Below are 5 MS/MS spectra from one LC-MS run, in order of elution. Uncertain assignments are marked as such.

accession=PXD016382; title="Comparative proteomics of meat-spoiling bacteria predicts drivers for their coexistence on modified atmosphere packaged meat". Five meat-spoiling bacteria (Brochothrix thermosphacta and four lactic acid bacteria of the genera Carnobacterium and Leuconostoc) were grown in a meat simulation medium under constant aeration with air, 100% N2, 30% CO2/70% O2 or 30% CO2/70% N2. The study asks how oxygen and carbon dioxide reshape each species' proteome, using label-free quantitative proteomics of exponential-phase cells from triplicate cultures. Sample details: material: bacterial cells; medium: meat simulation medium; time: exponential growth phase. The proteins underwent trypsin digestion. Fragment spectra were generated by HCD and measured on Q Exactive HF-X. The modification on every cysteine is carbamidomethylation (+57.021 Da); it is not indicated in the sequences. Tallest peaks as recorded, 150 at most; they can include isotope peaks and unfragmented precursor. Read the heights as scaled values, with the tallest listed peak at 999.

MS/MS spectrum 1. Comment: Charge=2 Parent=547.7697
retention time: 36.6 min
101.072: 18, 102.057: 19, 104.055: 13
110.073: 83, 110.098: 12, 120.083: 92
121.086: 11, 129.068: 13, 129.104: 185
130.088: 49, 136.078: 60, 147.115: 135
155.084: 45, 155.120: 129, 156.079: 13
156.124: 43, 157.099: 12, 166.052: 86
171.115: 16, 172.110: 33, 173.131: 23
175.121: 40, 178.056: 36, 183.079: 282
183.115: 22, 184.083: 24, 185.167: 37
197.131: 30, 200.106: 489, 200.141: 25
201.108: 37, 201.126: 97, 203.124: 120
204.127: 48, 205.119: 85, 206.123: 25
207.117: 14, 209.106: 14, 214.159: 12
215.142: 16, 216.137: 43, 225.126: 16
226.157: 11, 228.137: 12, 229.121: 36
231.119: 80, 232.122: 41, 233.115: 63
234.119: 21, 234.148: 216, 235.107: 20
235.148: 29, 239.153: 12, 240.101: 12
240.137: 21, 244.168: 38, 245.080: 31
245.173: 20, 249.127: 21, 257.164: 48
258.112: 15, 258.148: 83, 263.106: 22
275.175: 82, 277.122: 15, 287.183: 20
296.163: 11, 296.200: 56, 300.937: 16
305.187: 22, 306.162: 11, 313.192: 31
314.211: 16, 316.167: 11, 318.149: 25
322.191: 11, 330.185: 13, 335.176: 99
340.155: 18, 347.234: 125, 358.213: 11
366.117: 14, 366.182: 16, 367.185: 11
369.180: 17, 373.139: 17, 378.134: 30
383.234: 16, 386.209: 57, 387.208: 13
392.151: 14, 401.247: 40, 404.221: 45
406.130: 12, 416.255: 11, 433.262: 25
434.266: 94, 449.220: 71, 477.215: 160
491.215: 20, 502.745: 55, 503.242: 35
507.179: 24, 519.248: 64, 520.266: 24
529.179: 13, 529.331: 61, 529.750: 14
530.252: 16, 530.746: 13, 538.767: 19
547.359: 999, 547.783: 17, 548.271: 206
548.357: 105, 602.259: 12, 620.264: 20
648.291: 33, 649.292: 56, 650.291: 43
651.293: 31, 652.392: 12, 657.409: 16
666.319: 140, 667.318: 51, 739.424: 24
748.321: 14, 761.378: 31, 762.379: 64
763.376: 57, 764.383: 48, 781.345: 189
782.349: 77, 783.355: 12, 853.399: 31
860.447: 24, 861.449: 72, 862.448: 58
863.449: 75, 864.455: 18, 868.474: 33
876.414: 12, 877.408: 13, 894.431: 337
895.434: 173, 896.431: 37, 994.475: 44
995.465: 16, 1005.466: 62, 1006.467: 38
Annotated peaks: 147.12 -> y1, 275.18 -> y2, 404.22 -> y3, 519.25 -> y4, 666.32 -> y5, 781.35 -> y6, 894.43 -> y7, 200.11 -> b2, 313.19 -> b3, 129.10 -> y1-18, 130.09 -> y1-17, 257.16 -> y2-18, 258.15 -> y2-17, 386.21 -> y3-18, 649.29 -> y5-17, 876.41 -> y7-18, 877.41 -> y7-17, 1005.47 -> y8-17, 502.75 -> y8-18^2, 183.08 -> b2-17, 296.16 -> b3-17, 172.11 -> a2, 373.14 -> internal DEQ, 378.13 -> internal DFD, 392.15 -> internal FDE, 507.18 -> internal DFDE, 101.07 -> imm Q, 102.06 -> imm E, 120.08 -> imm F, 121.09 -> imm F 13C, 184.08 -> b2-17 13C, 201.11 -> b2 13C, 387.21 -> y3-18 13C, 503.24 -> y8-18^2 13C, 650.29 -> y5-17 13C, 651.29 -> y5-17 13C2, 667.32 -> y5 13C, 782.35 -> y6 13C, 783.36 -> y6 13C2, 895.43 -> y7 13C, 896.43 -> y7 13C2, 1006.47 -> y8-17 13C
First choice: AQLDFDEQK with an M+1 precursor
Certainty: near certain, 99%
Formula: C47H72N12O18; Species: Carnobacterium divergens; Precursor neutral mass: 1093.525 Da (M+1 peak)

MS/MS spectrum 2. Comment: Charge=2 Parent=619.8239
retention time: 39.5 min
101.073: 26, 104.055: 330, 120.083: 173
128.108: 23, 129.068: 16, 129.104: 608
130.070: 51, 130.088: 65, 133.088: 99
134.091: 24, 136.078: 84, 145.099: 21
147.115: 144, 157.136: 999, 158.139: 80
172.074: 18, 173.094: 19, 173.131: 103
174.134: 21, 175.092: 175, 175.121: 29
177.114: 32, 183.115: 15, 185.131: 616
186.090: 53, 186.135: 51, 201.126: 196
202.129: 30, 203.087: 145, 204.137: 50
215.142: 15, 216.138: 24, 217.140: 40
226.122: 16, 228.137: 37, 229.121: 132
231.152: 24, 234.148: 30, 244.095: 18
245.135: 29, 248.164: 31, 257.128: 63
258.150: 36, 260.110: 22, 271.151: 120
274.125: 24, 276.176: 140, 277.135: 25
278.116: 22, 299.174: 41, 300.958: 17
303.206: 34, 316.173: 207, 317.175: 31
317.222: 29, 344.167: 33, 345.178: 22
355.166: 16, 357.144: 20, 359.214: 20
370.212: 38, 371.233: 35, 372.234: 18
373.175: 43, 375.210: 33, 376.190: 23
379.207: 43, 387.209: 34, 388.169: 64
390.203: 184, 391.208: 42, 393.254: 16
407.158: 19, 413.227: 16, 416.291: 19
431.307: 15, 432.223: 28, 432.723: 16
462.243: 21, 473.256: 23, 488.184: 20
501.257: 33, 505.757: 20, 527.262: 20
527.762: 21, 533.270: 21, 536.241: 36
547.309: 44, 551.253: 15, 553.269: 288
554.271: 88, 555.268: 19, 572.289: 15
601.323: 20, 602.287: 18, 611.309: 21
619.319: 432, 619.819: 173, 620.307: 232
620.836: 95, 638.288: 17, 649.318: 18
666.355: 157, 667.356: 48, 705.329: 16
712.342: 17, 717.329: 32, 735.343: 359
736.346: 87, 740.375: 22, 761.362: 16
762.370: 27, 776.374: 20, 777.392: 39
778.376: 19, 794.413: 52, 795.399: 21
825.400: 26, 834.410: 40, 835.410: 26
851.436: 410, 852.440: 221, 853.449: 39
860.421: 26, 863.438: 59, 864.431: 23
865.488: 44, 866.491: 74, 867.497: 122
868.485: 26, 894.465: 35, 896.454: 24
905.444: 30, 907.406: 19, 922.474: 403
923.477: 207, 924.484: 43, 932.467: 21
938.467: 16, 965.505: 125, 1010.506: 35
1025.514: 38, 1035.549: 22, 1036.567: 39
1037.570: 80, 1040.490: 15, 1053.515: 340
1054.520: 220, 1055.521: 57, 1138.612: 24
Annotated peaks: 147.12 -> y1, 390.20 -> y3, 553.27 -> y4, 666.36 -> y5, 794.41 -> y6, 851.44 -> y7, 922.47 -> y8, 1053.52 -> y9, 527.26 -> y9^2, 185.13 -> b2, 316.17 -> b3, 387.21 -> b4, 572.29 -> b6, 129.10 -> y1-18, 130.09 -> y1-17, 258.15 -> y2-18, 373.18 -> y3-17, 536.24 -> y4-17, 777.39 -> y6-17, 834.41 -> y7-17, 905.44 -> y8-17, 555.27 -> b6-17, 157.14 -> a2, 359.21 -> a4, 619.32 -> parent^2, 129.07 -> internal AG, 175.09 -> internal MA-28, 186.09 -> internal GQ, 203.09 -> internal MA, 217.14 -> internal IM-28, 244.10 -> internal NE, 245.14 -> internal IM, 257.13 -> internal AGQ, 260.11 -> internal MAG, 278.12 -> internal YN, 299.17 -> internal GQI, 370.21 -> internal AGQI, 388.17 -> internal MAGQ, 407.16 -> internal YNE, 462.24 -> internal GQIY, 101.07 -> imm Q, 104.06 -> imm M, 136.08 -> imm Y, 158.14 -> a2 13C, 186.14 -> b2 13C, 317.18 -> b3 13C, 391.21 -> y3 13C, 527.76 -> y9^2 13C, 554.27 -> y4 13C, 619.82 -> parent^2 13C, 667.36 -> y5 13C, 835.41 -> y7-17 13C, 852.44 -> y7 13C, 853.45 -> y7 13C2, 923.48 -> y8 13C, 924.48 -> y8 13C2, 1054.52 -> y9 13C, 1055.52 -> y9 13C2
First choice: AIMAGQIYNEK with an M+1 precursor
Certainty: near certain, 99%
Formula: C54H88N14O17S; Precursor neutral mass: 1237.633 Da (M+1 peak)

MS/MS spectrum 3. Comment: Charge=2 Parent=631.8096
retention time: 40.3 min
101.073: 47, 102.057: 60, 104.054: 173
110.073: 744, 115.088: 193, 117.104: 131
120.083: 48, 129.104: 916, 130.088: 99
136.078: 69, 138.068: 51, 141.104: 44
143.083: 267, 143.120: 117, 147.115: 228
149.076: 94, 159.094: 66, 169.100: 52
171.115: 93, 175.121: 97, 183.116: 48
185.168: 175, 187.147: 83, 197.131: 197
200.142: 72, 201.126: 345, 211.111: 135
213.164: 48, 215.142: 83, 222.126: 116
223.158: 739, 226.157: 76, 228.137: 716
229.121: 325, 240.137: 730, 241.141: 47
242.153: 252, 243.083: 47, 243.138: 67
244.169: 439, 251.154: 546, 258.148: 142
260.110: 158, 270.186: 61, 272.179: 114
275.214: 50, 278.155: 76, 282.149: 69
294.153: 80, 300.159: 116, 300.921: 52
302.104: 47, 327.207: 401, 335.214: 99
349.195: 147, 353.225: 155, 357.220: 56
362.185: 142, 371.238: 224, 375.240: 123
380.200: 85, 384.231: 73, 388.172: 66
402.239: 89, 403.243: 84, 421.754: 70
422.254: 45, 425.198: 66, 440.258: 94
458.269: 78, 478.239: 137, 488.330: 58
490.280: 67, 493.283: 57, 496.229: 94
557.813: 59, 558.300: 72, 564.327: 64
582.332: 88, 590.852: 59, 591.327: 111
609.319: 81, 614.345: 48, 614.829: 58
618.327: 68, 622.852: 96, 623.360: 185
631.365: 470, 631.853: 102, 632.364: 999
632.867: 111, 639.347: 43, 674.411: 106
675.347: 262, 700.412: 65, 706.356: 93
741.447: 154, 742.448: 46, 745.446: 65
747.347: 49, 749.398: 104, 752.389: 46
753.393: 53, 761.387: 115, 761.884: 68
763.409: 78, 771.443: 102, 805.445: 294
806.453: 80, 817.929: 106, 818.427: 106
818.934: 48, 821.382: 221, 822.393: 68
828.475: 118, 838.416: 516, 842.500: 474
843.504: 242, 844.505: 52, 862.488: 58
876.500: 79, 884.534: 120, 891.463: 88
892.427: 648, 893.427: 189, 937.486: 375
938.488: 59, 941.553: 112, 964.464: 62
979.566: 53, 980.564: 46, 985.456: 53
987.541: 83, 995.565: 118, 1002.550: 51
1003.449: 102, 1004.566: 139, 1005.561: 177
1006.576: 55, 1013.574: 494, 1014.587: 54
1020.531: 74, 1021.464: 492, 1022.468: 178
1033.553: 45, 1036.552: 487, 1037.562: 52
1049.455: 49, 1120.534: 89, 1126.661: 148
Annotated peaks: 147.12 -> y1, 278.16 -> y2, 349.20 -> y3, 478.24 -> y4, 591.33 -> y5, 706.36 -> y6, 821.38 -> y7, 892.43 -> y8, 1021.46 -> y9, 1120.53 -> y10, 143.08 -> b2, 242.15 -> b3, 985.46 -> b10, 129.10 -> y1-18, 130.09 -> y1-17, 1003.45 -> y9-18, 115.09 -> a2, 102.06 -> imm E, 104.05 -> imm M, 893.43 -> y8 13C, 1022.47 -> y9 13C
First choice: AAVEAN[+0.9840]DIEAMK
Certainty: toss-up, 45%
Could also be: AAVEAN[+0.9840]DLEAMK - toss-up, 45%
Precursor neutral mass: 1261.605 Da

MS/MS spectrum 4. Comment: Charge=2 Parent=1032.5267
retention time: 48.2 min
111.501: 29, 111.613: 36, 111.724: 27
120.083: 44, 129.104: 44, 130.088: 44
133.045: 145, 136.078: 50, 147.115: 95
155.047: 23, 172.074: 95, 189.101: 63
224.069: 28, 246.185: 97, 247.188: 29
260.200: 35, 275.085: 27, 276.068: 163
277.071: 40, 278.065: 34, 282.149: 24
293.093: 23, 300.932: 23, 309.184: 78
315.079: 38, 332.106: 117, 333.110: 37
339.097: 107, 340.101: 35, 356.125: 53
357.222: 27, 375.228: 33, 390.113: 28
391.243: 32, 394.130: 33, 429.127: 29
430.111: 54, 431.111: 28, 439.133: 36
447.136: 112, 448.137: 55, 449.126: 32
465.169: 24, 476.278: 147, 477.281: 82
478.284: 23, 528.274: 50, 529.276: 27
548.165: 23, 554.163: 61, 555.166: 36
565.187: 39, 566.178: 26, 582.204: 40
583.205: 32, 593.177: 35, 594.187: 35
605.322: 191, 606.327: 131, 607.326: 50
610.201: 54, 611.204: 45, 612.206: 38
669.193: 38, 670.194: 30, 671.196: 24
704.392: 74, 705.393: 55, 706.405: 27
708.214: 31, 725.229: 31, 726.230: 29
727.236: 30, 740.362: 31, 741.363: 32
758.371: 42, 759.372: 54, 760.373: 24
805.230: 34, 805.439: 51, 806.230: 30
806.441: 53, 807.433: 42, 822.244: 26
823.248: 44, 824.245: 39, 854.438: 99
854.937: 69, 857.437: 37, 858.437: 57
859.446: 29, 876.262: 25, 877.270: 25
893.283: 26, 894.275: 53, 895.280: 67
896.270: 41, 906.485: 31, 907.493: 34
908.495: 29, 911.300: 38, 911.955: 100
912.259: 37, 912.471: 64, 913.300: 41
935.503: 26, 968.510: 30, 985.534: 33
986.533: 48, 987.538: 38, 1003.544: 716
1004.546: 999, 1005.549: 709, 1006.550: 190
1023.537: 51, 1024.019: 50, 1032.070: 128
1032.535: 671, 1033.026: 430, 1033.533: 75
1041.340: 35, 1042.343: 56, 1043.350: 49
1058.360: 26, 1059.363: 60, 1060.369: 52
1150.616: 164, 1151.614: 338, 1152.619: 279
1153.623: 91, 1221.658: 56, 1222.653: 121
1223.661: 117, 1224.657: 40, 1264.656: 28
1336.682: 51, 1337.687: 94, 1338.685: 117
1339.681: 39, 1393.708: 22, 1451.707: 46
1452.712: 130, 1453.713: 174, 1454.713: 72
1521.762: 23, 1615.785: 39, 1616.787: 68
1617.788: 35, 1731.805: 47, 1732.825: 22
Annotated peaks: 147.12 -> y1, 260.20 -> y2, 391.24 -> y3, 935.50 -> y8, 1264.66 -> y11, 1393.71 -> y12, 1521.76 -> y13, 854.44 -> y15^2, 911.96 -> y16^2, 129.10 -> y1-18, 130.09 -> y1-17, 1024.02 -> parent-17^2, 854.94 -> y15^2 13C
First choice: AGIN[+0.9840]SVQELTDKSEAEMIK
Certainty: likely, 65%
Precursor neutral mass: 2063.039 Da

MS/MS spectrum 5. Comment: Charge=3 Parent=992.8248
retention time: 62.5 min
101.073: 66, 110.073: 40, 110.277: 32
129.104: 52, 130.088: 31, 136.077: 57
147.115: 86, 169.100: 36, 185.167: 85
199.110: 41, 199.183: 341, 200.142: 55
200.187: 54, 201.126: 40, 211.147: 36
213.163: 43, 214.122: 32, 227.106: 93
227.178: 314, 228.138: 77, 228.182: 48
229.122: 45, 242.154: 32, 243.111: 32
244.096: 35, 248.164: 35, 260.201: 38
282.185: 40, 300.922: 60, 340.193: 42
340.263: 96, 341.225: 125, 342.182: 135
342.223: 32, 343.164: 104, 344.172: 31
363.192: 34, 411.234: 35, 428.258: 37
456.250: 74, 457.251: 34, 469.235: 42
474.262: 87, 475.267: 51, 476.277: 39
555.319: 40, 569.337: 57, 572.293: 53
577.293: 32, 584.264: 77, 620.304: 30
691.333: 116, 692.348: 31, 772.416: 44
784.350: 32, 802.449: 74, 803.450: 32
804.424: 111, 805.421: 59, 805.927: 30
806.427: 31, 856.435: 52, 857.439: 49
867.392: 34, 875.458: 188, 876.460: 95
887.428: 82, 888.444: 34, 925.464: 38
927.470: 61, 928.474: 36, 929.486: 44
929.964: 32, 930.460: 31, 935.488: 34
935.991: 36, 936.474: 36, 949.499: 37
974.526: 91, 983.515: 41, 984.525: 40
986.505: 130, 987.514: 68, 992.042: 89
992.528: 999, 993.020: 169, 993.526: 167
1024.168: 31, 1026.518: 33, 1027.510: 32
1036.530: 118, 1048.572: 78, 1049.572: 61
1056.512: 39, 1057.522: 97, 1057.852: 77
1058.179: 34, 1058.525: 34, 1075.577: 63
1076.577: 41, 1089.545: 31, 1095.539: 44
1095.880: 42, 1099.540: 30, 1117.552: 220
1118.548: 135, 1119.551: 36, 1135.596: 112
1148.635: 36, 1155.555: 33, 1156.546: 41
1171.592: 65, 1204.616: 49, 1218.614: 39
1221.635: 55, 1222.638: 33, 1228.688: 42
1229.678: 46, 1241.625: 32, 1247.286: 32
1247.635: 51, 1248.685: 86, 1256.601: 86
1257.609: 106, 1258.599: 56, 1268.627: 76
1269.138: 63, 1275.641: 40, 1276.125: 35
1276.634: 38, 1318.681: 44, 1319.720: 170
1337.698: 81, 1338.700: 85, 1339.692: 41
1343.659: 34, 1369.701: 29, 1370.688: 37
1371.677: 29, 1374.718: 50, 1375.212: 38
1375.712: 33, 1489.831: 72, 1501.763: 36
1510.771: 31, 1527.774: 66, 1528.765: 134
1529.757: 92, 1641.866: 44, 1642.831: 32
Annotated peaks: 147.12 -> y1, 260.20 -> y2, 577.29 -> y5, 691.33 -> y6, 804.42 -> y7, 875.46 -> y8, 974.53 -> y9, 1075.58 -> y10, 1204.62 -> y11, 1275.64 -> y12, 929.96 -> y17^2, 572.29 -> b5, 772.42 -> b7, 887.43 -> b8, 986.51 -> b9, 1117.55 -> b10, 1343.66 -> b12, 129.10 -> y1-18, 130.09 -> y1-17, 1099.54 -> b10-18, 340.19 -> internal PEI, 469.24 -> internal PEIE, 584.26 -> internal PEIED, 110.07 -> imm H, 805.42 -> y7 13C, 806.43 -> y7 13C2, 876.46 -> y8 13C, 930.46 -> y17^2 13C, 987.51 -> b9 13C, 1076.58 -> y10 13C, 1118.55 -> b10 13C, 1119.55 -> b10 13C2, 1276.63 -> y12 13C
First choice: HTSFVSIDVMPEIEDAETVAINSDDLK with an M+1 precursor
Certainty: near certain, 99%
Formula: C128H203N31O48S; Species: Carnobacterium divergens; Precursor neutral mass: 2975.453 Da (M+1 peak)